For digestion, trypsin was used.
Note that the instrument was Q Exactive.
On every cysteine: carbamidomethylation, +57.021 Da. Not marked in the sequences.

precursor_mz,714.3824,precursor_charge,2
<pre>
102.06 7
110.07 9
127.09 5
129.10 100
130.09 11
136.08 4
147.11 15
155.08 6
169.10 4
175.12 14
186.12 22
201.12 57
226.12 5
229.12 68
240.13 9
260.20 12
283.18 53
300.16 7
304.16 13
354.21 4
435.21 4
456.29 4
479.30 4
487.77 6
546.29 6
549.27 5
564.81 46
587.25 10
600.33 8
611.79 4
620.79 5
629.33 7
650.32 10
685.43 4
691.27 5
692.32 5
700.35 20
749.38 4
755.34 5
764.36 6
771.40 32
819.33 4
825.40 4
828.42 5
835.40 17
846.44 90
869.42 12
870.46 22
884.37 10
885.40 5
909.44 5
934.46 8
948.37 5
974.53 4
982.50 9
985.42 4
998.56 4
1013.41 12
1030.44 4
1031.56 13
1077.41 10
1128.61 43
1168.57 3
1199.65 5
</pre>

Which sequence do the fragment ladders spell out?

Precursor: m/z 714.3824; charge: 2+; neutral mass: 1426.750 Da.

In the y series, reading runs from the C-terminus and begins at water plus a proton (19.018):
y1 147.11: +128.09 = K
y2 260.20: +113.09 = L/I
y4 549.27: +289.07 = a gap, perhaps C(+57.02) + E
y5 650.32: +101.05 = T
y6 749.38: +99.06 = V
y7 846.44: +97.06 = P
y8 974.53: +128.09 = K
y9 1031.56: +57.03 = G
y10 1128.61: +97.05 = P
y11 1199.65: +71.04 = A
Difference between MH+ and the last y ion: 228.11 = a gap, perhaps D + L/I, or E + V, or M + P

b series (read from the N-terminus; start 1.007, a proton):
b2 229.12: +228.11 = a gap, perhaps D + L/I, or E + V, or M + P
b3 300.16: +71.04 = A
b(n) 1168.57: +868.41 = a stretch of undetermined residues
What remains between the final b ion and the whole peptide (MH+, less water)? 241.18 = a gap, perhaps K + L/I

Combined: <228.11>APGKPVT<289.07>LK. These steps give only the mass of each gap. L = Leu or Ile.

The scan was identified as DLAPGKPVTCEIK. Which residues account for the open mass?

DL accounts for the 228.11 gap (calc. 228.111).
C[Carbamidomethyl]E accounts for the 289.07 gap (calc. 289.073).
Calculated mass 1426.749 Da; observed 1426.750 Da.

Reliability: 99%
Fragment assignments: 102.06 is immonium E, 127.09 is internal PG-CO, 129.10 is y(1)-H2O, 130.09 is y(1)-NH3, 147.11 is y(1), 155.08 is internal PG, 169.10 is internal AP, 186.12 is internal GK, 201.12 is a(2), 226.12 is internal APG, 229.12 is b(2), 260.20 is y(2), 283.18 is internal PGK, 300.16 is b(3), 354.21 is internal APGK, 479.30 is internal PGKPV, 487.77 is y(8) 2+, 549.27 is y(4), 564.81 is y(10) 2+, 587.25 is internal PVTCE, 600.33 is y(11) 2+, 650.32 is y(5), 749.38 is y(6), 828.42 is y(7)-H2O, 846.44 is y(7), 974.53 is y(8), 1031.56 is y(9), 1128.61 is y(10), 1168.57 is b(11), 1199.65 is y(11)
Probable second peptide in the scan: ERM[Oxidation]EEQEEKVAAM[Oxidation]LEER, 3+, precursor 713.66. Ions: 175.12 is y(1), 304.16 is y(2), 546.29 is y(4), 691.27 is b(5), 764.36 is y(6), 819.33 is b(6), 835.40 is y(7), 948.37 is b(7), 1077.41 is b(8)